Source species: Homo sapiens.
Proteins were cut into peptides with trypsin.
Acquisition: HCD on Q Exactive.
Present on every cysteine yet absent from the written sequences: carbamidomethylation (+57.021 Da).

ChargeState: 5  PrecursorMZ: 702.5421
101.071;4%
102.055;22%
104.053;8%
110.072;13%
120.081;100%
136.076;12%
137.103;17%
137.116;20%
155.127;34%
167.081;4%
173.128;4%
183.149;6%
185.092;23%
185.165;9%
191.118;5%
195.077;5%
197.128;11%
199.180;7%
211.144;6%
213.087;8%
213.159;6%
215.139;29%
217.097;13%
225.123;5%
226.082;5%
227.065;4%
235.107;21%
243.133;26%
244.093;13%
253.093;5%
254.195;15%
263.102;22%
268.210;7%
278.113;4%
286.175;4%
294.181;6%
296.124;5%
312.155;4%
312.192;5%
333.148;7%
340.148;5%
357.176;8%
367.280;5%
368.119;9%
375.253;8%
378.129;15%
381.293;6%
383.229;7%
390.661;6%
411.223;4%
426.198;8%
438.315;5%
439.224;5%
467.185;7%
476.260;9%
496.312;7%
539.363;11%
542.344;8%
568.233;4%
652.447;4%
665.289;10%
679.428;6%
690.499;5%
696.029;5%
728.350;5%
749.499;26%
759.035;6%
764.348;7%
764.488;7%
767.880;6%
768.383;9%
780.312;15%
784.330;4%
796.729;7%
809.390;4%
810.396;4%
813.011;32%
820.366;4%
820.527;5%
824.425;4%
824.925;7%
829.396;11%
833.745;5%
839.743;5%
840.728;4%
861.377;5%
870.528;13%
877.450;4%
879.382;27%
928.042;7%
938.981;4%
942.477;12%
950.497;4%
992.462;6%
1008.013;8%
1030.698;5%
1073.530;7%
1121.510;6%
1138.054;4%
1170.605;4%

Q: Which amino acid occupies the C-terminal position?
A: Lysine (K)

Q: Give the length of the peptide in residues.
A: 30 residues in total.

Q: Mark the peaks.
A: y1 = 155.127; y2 = 254.195; y3 = 367.280; y4 = 438.315; y5 = 539.363; y6 = 652.447; y7 = 749.499; y7^2 = 375.253; y8 = 820.527; y16^2 = 950.497; y17^2 = 1008.013; y18^2 = 1073.530; y19^2 = 1138.054; y19^3 = 759.035; y20^3 = 796.729; y21^3 = 839.743; b2 = 213.087; b6 = 665.289; b6^2 = 333.148; b7 = 780.312; b7^2 = 390.661; b8 = 879.382; b9 = 992.462; b10 = 1121.510; y1-H2O = 137.116; b2-H2O = 195.077; b3-H2O = 296.124; b8-H2O = 861.377; a2 = 185.092; internal LTA = 286.175; internal PLT-H2O = 294.181; internal PLT = 312.192; internal ELN = 357.176; internal HDD = 368.119; internal APLT = 383.229; internal VHDD = 467.185; internal PLTAL = 496.312; imm(E) = 102.055; imm(M) = 104.053; imm(H) = 110.072

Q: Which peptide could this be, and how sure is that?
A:
  DPTVHDDVLELEMDELNR[Label:13C(6)15N(4)]HECMAPLTALVK[Label:13C(6)15N(2)], 99%